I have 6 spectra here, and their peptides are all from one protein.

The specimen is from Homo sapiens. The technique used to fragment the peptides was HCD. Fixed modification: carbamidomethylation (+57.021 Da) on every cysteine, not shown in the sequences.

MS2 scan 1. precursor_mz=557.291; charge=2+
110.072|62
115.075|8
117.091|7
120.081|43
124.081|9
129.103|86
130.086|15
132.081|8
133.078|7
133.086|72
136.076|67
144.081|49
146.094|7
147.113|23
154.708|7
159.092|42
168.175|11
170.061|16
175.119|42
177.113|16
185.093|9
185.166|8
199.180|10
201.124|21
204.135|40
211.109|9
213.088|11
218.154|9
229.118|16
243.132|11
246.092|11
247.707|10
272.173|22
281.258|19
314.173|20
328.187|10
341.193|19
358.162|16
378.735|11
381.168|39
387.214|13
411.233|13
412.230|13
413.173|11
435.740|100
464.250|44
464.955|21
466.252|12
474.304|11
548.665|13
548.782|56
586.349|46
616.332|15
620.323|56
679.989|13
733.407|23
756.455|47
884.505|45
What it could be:
#1 WGHLAHAHGK, almost certain, 99%
Peak assignments: 147.113 [y1]; 204.135 [y2]; 341.193 [y3]; 412.230 [y4]; 620.323 [y6]; 733.407 [y7]; 435.740 [y8++]; 464.250 [y9++]; 381.168 [b3]; 129.103 [y1-H2O]; 130.086 [y1-NH3]; 548.782 [parent-NH3++]; 110.072 [imm(H)]; 159.092 [imm(W)]

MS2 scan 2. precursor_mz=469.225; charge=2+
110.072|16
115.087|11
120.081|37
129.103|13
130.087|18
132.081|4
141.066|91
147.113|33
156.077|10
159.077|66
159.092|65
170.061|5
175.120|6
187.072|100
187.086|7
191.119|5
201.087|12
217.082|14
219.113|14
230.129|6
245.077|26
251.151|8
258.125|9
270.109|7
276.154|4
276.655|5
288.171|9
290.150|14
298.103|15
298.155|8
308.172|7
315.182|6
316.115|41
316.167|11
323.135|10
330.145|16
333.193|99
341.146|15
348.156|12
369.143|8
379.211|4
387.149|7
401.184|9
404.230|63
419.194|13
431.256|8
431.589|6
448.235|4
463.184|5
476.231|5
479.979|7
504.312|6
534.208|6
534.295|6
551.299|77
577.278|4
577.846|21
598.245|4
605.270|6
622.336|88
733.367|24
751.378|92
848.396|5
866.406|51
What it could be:
#1 ADEAFAWK, almost certain, 99%
Peak assignments: 147.113 [y1]; 333.193 [y2]; 404.230 [y3]; 551.299 [y4]; 276.154 [y4++]; 622.336 [y5]; 751.378 [y6]; 866.406 [y7]; 187.072 [b2]; 316.115 [b3]; 387.149 [b4]; 129.103 [y1-H2O]; 130.087 [y1-NH3]; 315.182 [y2-H2O]; 316.167 [y2-NH3]; 733.367 [y6-H2O]; 848.396 [y7-H2O]; 298.103 [b3-H2O]; 369.143 [b4-H2O]; 159.077 [a2]; 191.119 [int. AF-CO]; 201.087 [int. EA]; 217.082 [int. DE-CO]; 219.113 [int. AF]; 230.129 [int. AW-CO]; 245.077 [int. DE]; 258.125 [int. AW]; 290.150 [int. AFA]; 330.145 [int. EAF-H2O]; 348.156 [int. EAF]; 419.194 [int. EAFA]; 463.184 [int. DEAF]; 476.231 [int. AFAW]; 120.081 [imm(F)]; 159.092 [imm(W)]

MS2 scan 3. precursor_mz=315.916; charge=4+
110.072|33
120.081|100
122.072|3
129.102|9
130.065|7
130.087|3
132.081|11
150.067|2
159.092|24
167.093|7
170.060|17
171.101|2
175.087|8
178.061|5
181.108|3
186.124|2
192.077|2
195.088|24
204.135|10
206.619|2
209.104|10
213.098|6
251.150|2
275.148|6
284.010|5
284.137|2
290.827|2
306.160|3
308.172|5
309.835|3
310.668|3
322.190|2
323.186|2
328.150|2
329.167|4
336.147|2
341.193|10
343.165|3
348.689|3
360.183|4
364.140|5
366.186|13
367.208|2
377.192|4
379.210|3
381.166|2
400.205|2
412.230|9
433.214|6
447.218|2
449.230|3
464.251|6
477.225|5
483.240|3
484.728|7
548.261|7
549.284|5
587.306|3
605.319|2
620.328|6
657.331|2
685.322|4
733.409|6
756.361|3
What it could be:
#1 FWGHLAHAHGK, almost certain, 99%
Peak assignments: 204.135 [y2]; 341.193 [y3]; 171.101 [y3++]; 412.230 [y4]; 206.619 [y4++]; 549.284 [y5]; 275.148 [y5++]; 620.328 [y6]; 310.668 [y6++]; 733.409 [y7]; 367.208 [y7++]; 290.827 [y8+++]; 464.251 [y9++]; 309.835 [y9+++]; 129.102 [y1-H2O]; 130.087 [y1-NH3]; 186.124 [y2-H2O]; 306.160 [a2]; 167.093 [int. GH-CO]; 181.108 [int. AH-CO]; 195.088 [int. GH]; 209.104 [int. AH]; 251.150 [int. HL]; 308.172 [int. GHL]; 322.190 [int. HLA]; 379.210 [int. GHLA]; 381.166 [int. WGH]; 110.072 [imm(H)]; 120.081 [imm(F)]; 159.092 [imm(W)]

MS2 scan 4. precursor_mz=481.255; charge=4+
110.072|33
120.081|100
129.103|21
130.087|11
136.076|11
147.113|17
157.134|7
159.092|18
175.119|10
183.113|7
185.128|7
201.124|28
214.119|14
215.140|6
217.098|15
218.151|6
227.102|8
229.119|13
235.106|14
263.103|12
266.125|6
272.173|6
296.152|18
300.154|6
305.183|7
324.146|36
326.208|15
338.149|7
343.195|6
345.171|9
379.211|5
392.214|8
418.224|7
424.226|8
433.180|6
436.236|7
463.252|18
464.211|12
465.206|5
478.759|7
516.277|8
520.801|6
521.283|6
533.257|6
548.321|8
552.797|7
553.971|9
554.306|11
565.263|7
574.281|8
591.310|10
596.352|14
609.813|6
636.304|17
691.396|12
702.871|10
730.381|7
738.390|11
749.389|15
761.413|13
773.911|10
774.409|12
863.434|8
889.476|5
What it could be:
#1 FDLAAHQIHQGLQASSAK, almost certain, 99%
Peak assignments: 147.113 [y1]; 218.151 [y2]; 305.183 [y3]; 392.214 [y4]; 463.252 [y5]; 591.310 [y6]; 761.413 [y8]; 889.476 [y9]; 702.871 [y13++]; 738.390 [y14++]; 773.911 [y15++]; 516.277 [y15+++]; 553.971 [y16+++]; 263.103 [b2]; 609.813 [b11++]; 730.381 [b13++]; 129.103 [y1-H2O]; 130.087 [y1-NH3]; 201.124 [y2-NH3]; 574.281 [y6-NH3]; 436.236 [y9-H2O++]; 235.106 [a2]; 157.134 [int. LA-CO]; 185.128 [int. LA]; 229.119 [int. DL]; 266.125 [int. HQ]; 300.154 [int. DLA]; 379.211 [int. HQI]; 110.072 [imm(H)]; 120.081 [imm(F)]; 554.306 [y16+++ isotope]; 774.409 [y15++ isotope]

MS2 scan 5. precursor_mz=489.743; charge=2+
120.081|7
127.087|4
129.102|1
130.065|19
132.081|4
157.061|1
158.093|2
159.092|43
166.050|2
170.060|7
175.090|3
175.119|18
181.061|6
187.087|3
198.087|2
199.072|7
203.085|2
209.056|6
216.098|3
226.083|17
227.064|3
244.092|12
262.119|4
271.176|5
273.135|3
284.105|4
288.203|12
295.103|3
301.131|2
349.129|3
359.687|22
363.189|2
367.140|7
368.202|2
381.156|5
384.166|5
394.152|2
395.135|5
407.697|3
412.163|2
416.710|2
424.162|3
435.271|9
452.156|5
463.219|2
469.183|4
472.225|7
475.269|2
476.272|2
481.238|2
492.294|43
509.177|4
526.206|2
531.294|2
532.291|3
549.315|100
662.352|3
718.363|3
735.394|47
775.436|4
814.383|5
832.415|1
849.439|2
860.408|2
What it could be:
#1 ENWGGFLR, almost certain, 99%
Peak assignments: 175.119 [y1]; 288.203 [y2]; 435.271 [y3]; 492.294 [y4]; 549.315 [y5]; 735.394 [y6]; 368.202 [y6++]; 849.439 [y7]; 244.092 [b2]; 158.093 [y1-NH3]; 271.176 [y2-NH3]; 475.269 [y4-NH3]; 532.291 [y5-NH3]; 718.363 [y6-NH3]; 359.687 [y6-NH3++]; 832.415 [y7-NH3]; 416.710 [y7-NH3++]; 226.083 [b2-H2O]; 227.064 [b2-NH3]; 412.163 [b3-H2O]; 469.183 [b4-H2O]; 526.206 [b5-H2O]; 216.098 [a2]; 262.119 [int. GGF]; 273.135 [int. NW-CO]; 301.131 [int. NW]; 120.081 [imm(F)]; 159.092 [imm(W)]

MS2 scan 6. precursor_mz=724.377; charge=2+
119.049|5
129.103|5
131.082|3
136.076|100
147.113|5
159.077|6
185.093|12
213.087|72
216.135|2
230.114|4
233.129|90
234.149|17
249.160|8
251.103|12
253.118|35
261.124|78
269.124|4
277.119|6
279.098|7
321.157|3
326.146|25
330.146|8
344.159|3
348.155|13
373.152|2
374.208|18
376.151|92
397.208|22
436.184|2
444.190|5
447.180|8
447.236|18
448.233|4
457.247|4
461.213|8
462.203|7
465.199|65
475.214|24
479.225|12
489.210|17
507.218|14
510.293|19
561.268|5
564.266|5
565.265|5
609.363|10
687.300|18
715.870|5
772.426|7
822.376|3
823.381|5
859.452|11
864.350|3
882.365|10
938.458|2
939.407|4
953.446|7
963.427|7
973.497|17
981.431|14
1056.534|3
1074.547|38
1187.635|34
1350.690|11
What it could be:
#1 PYLTNSYVLYSK, almost certain, 99%
Peak assignments: 147.113 [y1]; 234.149 [y2]; 397.208 [y3]; 510.293 [y4]; 609.363 [y5]; 772.426 [y6]; 859.452 [y7]; 973.497 [y8]; 1074.547 [y9]; 1187.635 [y10]; 1350.690 [y11]; 261.124 [b2]; 374.208 [b3]; 938.458 [b8]; 129.103 [y1-H2O]; 216.135 [y2-H2O]; 1056.534 [y9-H2O]; 457.247 [b4-H2O]; 822.376 [b7-NH3]; 233.129 [a2]; 715.870 [parent-NH3++]; 251.103 [int. SY]; 136.076 [imm(Y)]

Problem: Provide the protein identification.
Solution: Carbohydrate sulfotransferase 15 (CHST15, Q7LFX5).

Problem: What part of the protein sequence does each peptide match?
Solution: ENWGGFLR (66-73), PYLTNSYVLYSK (212-223), FWGHLAHAHGK (236-246), WGHLAHAHGK (237-246), FDLAAHQIHQGLQASSAK (317-334), ADEAFAWK (552-559).

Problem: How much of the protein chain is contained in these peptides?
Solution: The sequence coverage is 57 of 561 residues, equal to 10%.